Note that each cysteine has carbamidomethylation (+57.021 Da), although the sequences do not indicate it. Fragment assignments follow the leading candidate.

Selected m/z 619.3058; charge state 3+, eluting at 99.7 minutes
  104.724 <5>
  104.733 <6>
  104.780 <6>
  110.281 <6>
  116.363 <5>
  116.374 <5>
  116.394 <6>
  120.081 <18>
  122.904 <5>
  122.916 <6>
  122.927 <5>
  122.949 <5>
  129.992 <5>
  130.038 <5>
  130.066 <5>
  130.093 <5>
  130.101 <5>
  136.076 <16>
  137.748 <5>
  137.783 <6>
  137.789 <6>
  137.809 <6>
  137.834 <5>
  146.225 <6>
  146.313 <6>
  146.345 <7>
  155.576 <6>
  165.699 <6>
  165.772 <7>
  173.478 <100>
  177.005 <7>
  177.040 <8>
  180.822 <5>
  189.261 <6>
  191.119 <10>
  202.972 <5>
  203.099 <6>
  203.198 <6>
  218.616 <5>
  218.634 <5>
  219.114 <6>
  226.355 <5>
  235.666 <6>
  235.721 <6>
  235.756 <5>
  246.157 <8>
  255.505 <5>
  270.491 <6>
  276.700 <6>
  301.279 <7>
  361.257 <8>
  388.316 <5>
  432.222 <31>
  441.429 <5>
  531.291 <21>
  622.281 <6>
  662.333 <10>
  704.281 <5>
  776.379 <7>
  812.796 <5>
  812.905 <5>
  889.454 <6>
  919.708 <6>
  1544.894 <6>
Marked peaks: [(246.157, "y2 +AR"), (432.222, "y4 +GE"), (531.291, "y5 +V"), (662.333, "y6 +M"), (776.379, "y7 +N"), (889.454, "y8 +L"), (219.114, "b2 +AF"), (191.119, "a2"), (120.081, "Imm-F"), (136.076, "Imm-Y")]
Candidates:
* AFAGLQDTYLNMVGEAR (fairly high)
PTMs: none; Precursor mass error: +1.2 ppm; Share of listed intensity explained: 25%; Bond coverage: 7 of 16; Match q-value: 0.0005; Taxon: Nitratidesulfovibrio vulgaris; Measured neutral mass: 1854.896 Da

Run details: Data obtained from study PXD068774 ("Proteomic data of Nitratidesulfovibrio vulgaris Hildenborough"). This sample is of Nitratidesulfovibrio vulgaris str. Hildenborough origin. The sample: strain: Hildenborough DSM 644; material: whole cell pellet; treatment: no sulfamethoxazole; dose: 0 µM; medium: hydrogen, acetate, sulfate; time: day 31, late stationary phase; extract: tryptic digest of crude extract. enzyme=trypsin. Recorded with HCD fragmentation (instrument: Orbitrap Fusion).